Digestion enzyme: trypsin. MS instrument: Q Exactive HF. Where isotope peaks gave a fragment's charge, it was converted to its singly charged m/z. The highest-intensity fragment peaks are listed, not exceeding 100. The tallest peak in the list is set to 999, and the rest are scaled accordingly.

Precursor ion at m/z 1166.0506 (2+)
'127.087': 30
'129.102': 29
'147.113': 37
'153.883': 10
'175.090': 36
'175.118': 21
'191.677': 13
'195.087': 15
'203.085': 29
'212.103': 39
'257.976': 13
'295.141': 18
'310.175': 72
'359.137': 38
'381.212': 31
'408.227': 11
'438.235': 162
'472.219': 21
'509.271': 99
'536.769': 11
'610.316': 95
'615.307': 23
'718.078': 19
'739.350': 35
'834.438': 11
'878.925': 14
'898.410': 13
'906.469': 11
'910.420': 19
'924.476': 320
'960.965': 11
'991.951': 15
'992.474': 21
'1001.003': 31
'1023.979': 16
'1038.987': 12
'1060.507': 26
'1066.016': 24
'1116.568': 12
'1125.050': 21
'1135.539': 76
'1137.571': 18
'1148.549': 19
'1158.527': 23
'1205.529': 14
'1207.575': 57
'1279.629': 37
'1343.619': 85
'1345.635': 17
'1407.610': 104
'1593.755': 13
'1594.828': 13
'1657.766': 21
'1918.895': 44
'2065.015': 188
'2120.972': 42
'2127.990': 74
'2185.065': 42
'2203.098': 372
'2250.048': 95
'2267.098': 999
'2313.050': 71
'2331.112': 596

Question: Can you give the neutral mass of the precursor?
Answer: 2330.087 Da. Working: subtract the proton mass 1.00728 from the m/z, then multiply by 2.

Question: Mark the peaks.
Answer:
y1-H2O 129.102
y1 147.113
a2 175.090
b2 203.085
y2 310.175
internal PNM(+15.99) 359.137
y3 381.212
y4 438.235
internal PNM(+15.99)L 472.219
y5 509.271
y6 610.316
y7 739.350
y9-H2O 906.469
y9 924.476
b9-CH4SO 1060.507
y12 1207.575
b12-CH4SO 1343.619
b12 1407.610
y19-CH4SO 2065.015
b20-CH4SO 2120.972

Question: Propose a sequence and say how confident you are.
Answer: {"AMPNM(+15.99)LM(+15.99)FRPADGKETAGAYK": 0.90}